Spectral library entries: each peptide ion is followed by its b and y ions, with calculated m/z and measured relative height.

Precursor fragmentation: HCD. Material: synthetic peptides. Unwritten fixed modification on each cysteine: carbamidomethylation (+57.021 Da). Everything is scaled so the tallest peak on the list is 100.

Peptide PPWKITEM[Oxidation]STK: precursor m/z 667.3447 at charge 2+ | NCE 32
147.113,34 y1
195.113,10 b2
248.160,27 y2
335.193,12 y3
381.192,19 b3
477.252,5 y8(2+)
482.228,15 y4
509.287,24 b4
543.768,5 b9(2+)
570.292,33 y9(2+)
611.271,5 y5
618.818,100 y10(2+)
622.371,7 b5
712.318,29 y6
723.419,7 b6
825.402,48 y7
852.461,7 b7
953.497,41 y8
999.497,5 b8
1139.577,22 y9
1236.629,17 y10

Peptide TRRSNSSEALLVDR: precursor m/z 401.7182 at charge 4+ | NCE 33
175.119,36 y1
195.111,1 y3(2+)
251.653,2 y4(2+)
290.146,17 y2
351.686,1 b6(2+)
389.214,50 y3
395.202,7 b7(2+)
459.723,100 b8(2+)
495.242,66 b9(2+)
502.298,35 y4
551.784,22 b10(2+)
552.288,11 y10(2+)
608.326,1 b11(2+)
615.382,3 y5
918.439,1 b8
989.476,2 b9

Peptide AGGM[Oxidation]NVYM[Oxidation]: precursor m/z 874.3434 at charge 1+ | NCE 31
166.053,17 y1
186.087,13 b3
329.117,58 y2
333.123,37 b4
447.166,32 b5
542.228,7 y4
546.234,100 b6
709.297,16 b7

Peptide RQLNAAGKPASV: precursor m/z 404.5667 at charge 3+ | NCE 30
118.086,21 y1
199.629,2 b3(2+)
205.118,18 y2
256.651,18 b4(2+)
276.155,3 y3
285.167,54 b2
292.169,19 b5(2+)
373.208,100 y4
398.251,46 b3
468.772,2 b9(2+)
501.303,6 y5
512.294,85 b4
558.325,71 y6
583.331,73 b5
629.362,27 y7
654.368,5 b6
700.399,7 y8
711.390,16 b7
814.442,2 y9
839.485,3 b8

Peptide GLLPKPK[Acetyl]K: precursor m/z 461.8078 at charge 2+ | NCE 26
147.113,4 y1
171.113,23 b2
271.687,1 y4(2+)
284.197,12 b3
320.213,32 y5(2+)
376.755,30 y6(2+)
414.271,34 y3
433.297,1 y7(2+)
542.366,5 y4
639.419,100 y5
752.503,10 y6
776.503,2 b7

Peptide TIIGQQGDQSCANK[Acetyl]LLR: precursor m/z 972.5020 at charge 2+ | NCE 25
175.119,16 y1
215.139,18 b2
288.203,14 y2
328.223,8 b3
385.245,2 b4
401.287,14 y3
513.303,8 b5
571.393,8 y4
641.362,12 b6
685.436,11 y5
698.383,3 b7
716.354,12 y12(2+)
756.473,10 y6
780.383,12 y13(2+)
808.894,52 y14(2+)
813.410,6 b8
865.436,100 y15(2+)
916.503,16 y7
921.978,3 y16(2+)
941.469,6 b9
1003.535,28 y8
1028.501,3 b10
1131.594,17 y9
1188.531,1 b11
1246.621,11 y10
1259.568,2 b12
1303.642,59 y11
1431.701,30 y12
1543.717,4 b14
1559.760,3 y13
1616.781,17 y14
1729.865,3 y15

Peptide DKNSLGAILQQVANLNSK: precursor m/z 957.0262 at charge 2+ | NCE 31
147.113,11 y1
234.145,36 y2
244.129,44 b2
348.188,69 y3
358.172,46 b3
445.204,30 b4
461.272,37 y4
558.288,52 b5
575.315,62 y5
584.820,4 b11(2+)
615.310,10 b6
634.354,3 b12(2+)
646.352,100 y6
686.347,40 b7
726.894,3 b14(2+)
745.420,51 y7
799.431,47 b8
835.465,2 y16(2+)
840.457,2 b16(2+)
873.479,40 y8
899.513,12 y17(2+)
912.515,24 b9
1001.537,45 y9
1040.573,12 b10
1114.621,96 y10
1168.632,11 b11
1227.706,47 y11
1267.700,10 b12
1298.743,23 y12
1338.738,22 b13
1355.764,91 y13
1452.781,8 b14
1468.848,19 y14
1555.880,18 y15
1565.865,7 b15
1669.923,9 y16
1679.907,3 b16

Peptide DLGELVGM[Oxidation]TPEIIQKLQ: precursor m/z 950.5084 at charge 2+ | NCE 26
147.076,6 y1
229.118,20 b2
260.160,9 y2
286.140,18 b3
388.255,51 y3
415.182,81 b4
516.314,52 y4
528.266,100 b5
627.335,84 b6
629.398,37 y5
684.356,14 b7
686.879,4 y12(2+)
742.482,11 y6
743.421,7 y13(2+)
807.942,2 y14(2+)
820.932,8 b15(2+)
831.392,23 b8
836.453,8 y15(2+)
871.525,1 y7
877.474,23 b16(2+)
932.439,39 b9
968.578,46 y8
1069.625,26 y9
1158.535,9 b11
1216.661,10 y10
1271.619,18 b12
1273.682,84 y11
1372.750,22 y12
1384.703,10 b13
1485.834,2 y13
1512.761,3 b14

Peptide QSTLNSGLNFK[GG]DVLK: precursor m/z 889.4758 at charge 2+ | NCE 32
147.113,42 y1
216.098,53 b2
260.197,33 y2
317.146,37 b3
359.265,22 y3
430.230,14 b4
474.292,44 y4
674.865,12 y11(2+)
716.430,49 y5
863.499,52 y6
977.541,76 y7
1090.625,35 y8
1147.647,88 y9
1234.679,100 y10
1348.722,89 y11
1461.806,22 y12
1562.854,15 y13

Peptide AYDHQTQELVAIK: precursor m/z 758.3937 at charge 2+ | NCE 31
147.113,84 y1
235.108,11 b2
260.197,61 y2
331.234,76 y3
350.135,4 b3
422.683,6 b7(2+)
430.302,26 y4
487.194,77 b4
543.386,12 y5
543.746,60 b9(2+)
583.830,63 y10(2+)
593.280,17 b10(2+)
615.252,45 b5
628.799,10 b11(2+)
641.344,39 y11(2+)
672.429,9 y6
716.300,18 b6
722.875,13 y12(2+)
800.488,10 y7
844.358,19 b7
901.535,55 y8
973.401,96 b8
1029.594,43 y9
1086.485,100 b9
1166.653,13 y10
1185.553,56 b10
1256.591,63 b11
1281.680,9 y11
1369.675,11 b12

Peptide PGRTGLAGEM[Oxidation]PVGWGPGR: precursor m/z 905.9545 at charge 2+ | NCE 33
155.081,19 b2
175.119,62 y1
311.183,62 b3
329.193,38 y3
386.215,56 y4
412.230,19 b4
572.294,19 y5
629.315,50 y6
710.394,19 b8
825.437,100 y8
839.437,81 b9
972.472,12 y9
1158.536,12 y11